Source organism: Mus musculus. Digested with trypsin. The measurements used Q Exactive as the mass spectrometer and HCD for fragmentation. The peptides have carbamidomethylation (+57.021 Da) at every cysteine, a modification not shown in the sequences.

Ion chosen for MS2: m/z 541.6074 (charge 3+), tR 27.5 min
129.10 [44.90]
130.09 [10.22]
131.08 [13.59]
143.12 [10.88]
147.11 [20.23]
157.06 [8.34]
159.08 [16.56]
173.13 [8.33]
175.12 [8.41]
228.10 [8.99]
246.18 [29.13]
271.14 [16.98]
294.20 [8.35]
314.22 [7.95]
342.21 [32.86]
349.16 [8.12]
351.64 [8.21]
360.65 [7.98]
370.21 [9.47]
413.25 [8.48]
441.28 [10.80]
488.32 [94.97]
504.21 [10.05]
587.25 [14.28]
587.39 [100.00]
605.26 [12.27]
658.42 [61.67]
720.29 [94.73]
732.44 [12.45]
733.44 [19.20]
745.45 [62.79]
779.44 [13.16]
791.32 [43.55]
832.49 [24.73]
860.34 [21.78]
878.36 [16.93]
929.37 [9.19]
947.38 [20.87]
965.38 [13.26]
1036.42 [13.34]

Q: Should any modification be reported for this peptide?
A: Yes (a diglycine remnant of ubiquitin on K12).

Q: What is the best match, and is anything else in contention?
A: KMDETDASSAVK(gg)VK
P(correct): 0.99

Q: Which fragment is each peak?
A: y1-H2O at 129.10, y1-NH3 at 130.09, int. AS-CO at 131.08, y1 at 147.11, int. AS at 159.08, y2 at 246.18, y4++ at 294.20, int. VK(gg)-CO at 314.22, int. VK(gg) at 342.21, b6-H2O++ at 351.64, b6++ at 360.65, int. AVK(gg) at 413.25, int. VK(gg)V at 441.28, y3 at 488.32, b4 at 504.21, b5-H2O at 587.25, y4 at 587.39, b5 at 605.26, y5 at 658.42, b6 at 720.29, y6 at 745.45, b7 at 791.32, y7 at 832.49, b8-H2O at 860.34, b8 at 878.36, b9-H2O at 947.38, b10 at 1036.42